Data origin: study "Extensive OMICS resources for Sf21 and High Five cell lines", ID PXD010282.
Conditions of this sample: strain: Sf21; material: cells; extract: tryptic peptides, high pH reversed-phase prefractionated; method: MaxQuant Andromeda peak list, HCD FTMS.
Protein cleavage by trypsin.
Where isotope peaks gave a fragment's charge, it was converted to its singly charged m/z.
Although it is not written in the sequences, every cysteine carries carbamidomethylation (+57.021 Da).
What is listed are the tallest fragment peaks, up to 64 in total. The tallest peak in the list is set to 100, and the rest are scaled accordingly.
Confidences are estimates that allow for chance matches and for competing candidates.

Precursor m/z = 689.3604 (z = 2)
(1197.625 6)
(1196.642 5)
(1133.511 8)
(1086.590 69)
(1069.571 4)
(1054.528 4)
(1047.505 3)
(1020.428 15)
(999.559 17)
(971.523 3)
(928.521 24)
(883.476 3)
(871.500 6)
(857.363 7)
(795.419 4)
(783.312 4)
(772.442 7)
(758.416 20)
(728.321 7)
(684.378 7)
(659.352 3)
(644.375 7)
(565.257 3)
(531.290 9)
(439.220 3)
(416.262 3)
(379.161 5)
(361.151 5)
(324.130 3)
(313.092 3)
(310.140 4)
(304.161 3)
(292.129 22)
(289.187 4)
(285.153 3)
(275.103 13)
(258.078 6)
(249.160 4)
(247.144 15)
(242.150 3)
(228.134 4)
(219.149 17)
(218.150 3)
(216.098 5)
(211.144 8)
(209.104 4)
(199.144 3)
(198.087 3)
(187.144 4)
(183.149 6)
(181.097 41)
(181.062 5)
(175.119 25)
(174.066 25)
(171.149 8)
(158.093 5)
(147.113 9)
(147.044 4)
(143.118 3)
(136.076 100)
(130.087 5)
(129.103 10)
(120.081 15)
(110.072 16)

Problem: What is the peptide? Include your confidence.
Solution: YQSAGININLER [very high]

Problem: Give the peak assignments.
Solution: 136.076 imm. Y | 158.093 y1-17 | 175.119 y1 | 198.087 int. QS-18 | 216.098 int. QS | 228.134 int. IN | 242.150 int. AGI | 275.103 b2-17 | 285.153 int. GIN | 292.129 b2 | 304.161 y2 | 361.151 b3-18 | 379.161 b3 | 531.290 y4 | 644.375 y5 | 758.416 y6 | 871.500 y7 | 928.521 y8 | 999.559 y9 | 1069.571 y10-17 | 1086.590 y10 | 1196.642 y11-18 | 1197.625 y11-17